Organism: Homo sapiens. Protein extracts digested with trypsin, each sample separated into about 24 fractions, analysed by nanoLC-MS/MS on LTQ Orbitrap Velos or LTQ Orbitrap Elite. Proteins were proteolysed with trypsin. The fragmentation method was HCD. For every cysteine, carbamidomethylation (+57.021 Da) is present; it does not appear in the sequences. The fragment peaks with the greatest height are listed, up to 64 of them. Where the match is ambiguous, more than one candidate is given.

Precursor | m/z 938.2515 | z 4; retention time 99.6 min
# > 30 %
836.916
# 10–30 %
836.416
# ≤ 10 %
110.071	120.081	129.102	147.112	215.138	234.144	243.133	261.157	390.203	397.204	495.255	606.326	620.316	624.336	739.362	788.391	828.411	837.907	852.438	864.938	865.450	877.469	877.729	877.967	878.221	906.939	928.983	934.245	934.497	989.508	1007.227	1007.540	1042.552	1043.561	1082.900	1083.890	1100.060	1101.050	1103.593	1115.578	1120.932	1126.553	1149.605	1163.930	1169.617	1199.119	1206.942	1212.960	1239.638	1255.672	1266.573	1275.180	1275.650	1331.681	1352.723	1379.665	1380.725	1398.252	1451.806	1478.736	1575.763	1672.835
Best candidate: IEFLDLSHNGLLVVDNLQHLYNLVHLDLSYNK picked at isotope +1 - 90%
PTMs: none
Formula: C172H266N44O50
Share of listed intensity explained: 31%
Bonds covered: 17 of 31
Precursor neutral mass: 3748.977 Da (M+1 peak)
Residues the ladder does not order: I1-E2, D5-G10, N16-L17, Q18-L20, Y21-V24, L28-Y30
Fragment matches:
immonium H	110.07
immonium F	120.08
y1-H2O+	129.10
y1+	147.11
a2+	215.14
b2+	243.13
y2+	261.16
b3+	390.20
y8++	495.26
y5-H2O+	606.33
b11++	620.32
y5+	624.34
y6+	739.36
y7+	852.44
y30++++	877.47
y15++	928.98
y8+	989.51
y17++	1042.55
y28+++	1082.90
y18++	1100.06
b10+	1126.55
y19++	1149.61
y30+++	1169.62
y20++	1199.12
b11+	1239.64
y21++	1255.67
b12+	1352.72
b24++	1380.73
b13+	1451.81
y12+	1478.74